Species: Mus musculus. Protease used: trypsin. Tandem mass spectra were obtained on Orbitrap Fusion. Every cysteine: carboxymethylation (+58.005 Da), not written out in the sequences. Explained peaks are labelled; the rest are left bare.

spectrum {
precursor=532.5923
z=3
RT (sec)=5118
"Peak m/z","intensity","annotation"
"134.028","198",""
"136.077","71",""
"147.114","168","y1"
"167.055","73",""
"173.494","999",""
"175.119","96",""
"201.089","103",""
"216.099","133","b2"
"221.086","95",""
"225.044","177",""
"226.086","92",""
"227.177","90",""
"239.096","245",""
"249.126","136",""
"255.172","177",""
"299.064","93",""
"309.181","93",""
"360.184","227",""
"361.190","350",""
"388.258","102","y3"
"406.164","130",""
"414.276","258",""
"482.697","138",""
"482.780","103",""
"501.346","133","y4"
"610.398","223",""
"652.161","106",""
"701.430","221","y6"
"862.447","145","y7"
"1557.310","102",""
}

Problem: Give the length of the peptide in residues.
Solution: 13 amino acid residues.

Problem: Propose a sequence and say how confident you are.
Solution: SQFEELCAELLQK (secure, 99%)

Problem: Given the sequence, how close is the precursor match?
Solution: The theoretical value, m/z 532.5922, yields a relative error of +0.1 ppm.

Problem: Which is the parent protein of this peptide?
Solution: Heat shock protein 105 kDa (Hsph1, Q61699), residues 304 to 316.

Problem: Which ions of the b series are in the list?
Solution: b2.